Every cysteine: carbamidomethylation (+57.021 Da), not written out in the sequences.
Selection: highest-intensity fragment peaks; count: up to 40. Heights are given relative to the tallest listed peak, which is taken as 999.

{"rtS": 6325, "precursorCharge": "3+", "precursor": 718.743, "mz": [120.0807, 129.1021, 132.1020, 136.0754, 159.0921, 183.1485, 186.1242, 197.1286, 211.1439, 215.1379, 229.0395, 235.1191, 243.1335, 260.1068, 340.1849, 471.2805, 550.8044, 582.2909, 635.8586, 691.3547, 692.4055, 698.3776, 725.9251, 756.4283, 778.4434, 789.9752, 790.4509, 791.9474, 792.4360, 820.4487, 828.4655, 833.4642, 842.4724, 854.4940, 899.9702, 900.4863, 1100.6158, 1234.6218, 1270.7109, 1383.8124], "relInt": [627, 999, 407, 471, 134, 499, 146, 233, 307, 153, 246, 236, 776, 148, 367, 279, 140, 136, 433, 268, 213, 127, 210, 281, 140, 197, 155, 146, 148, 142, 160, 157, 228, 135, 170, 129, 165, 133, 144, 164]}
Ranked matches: {"KLPHLPGLEDLGIQATPLEL": "90%"}
Chemical formula: C99H164N24O29
Calculated monoisotopic mass: 2153.2096 Da
Bonds covered: 7 of 19
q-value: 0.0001
Stretches of unproven order: K1-D10, L11-G12, P17-E19
Assignments:
132.1020 y1
243.1335 y2-H2O
340.1849 int. PLE
471.2805 y4
550.8044 b10++
635.8586 b12++
692.4055 b13++
756.4283 b14++
791.9474 b15++
833.4642 b16-H2O++
842.4724 b16++
899.9702 y17-NH3++
1100.6158 b10
1270.7109 b12
1383.8124 b13

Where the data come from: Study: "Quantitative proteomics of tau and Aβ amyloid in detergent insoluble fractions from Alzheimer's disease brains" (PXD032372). Sample origin: Homo sapiens. Experimental condition: material: frontal cortex; clinical group: Alzheimer's disease. The protease used was Lys-N. Instrument: Orbitrap Eclipse; fragmentation: HCD.